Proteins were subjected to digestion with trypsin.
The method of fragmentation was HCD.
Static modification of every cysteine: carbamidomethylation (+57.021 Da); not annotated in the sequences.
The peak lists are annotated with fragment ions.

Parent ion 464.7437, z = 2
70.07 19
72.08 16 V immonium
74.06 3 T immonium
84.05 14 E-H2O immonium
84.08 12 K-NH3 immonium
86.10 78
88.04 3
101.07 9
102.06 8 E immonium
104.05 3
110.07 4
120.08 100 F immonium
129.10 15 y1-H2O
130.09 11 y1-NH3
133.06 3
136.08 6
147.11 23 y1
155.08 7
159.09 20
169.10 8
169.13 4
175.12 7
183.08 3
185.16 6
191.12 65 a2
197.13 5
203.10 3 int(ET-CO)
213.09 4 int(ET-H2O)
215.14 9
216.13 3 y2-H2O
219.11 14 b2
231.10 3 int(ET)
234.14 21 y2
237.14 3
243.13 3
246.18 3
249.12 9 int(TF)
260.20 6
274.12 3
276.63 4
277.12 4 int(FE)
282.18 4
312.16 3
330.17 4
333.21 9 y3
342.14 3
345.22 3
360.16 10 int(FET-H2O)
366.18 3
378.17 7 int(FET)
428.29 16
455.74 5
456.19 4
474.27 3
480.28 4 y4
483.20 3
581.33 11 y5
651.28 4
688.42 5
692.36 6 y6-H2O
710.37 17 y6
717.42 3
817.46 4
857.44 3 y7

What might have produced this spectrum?
AFETFVSK
Probability correct: 0.99